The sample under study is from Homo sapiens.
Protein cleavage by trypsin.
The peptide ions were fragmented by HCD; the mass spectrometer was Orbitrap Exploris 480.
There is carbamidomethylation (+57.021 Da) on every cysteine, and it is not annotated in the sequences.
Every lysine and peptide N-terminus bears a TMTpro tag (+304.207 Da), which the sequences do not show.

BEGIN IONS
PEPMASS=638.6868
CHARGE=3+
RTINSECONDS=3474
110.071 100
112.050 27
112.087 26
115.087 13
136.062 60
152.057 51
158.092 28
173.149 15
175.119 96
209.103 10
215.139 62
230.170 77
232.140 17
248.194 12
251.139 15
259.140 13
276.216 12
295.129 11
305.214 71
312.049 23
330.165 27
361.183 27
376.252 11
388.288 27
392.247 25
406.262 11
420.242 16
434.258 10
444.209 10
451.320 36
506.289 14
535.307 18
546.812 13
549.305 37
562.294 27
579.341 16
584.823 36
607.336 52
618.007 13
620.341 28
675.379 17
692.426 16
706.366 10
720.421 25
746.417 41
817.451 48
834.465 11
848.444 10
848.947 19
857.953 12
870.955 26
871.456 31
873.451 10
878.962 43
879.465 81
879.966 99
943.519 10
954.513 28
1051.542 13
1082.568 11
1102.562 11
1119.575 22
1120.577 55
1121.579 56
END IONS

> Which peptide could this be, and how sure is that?
ERELQHAALGGTATR
Estimated confidence: secure
Other possibilities: none in contention

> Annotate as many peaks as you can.
immonium H 110.071 | immonium R-NH3 112.087 | y1-NH3 158.092 | y1 175.119 | y2-NH3 259.140 | tag ion 305.214 | a1 406.262 | b1 434.258 | b6++ 549.305 | y6 562.294 | b7++ 584.823 | b8++ 620.341 | y7 675.379 | y8 746.417 | y9 817.451 | b5-NH3 943.519 | y10 954.513 | y11 1082.568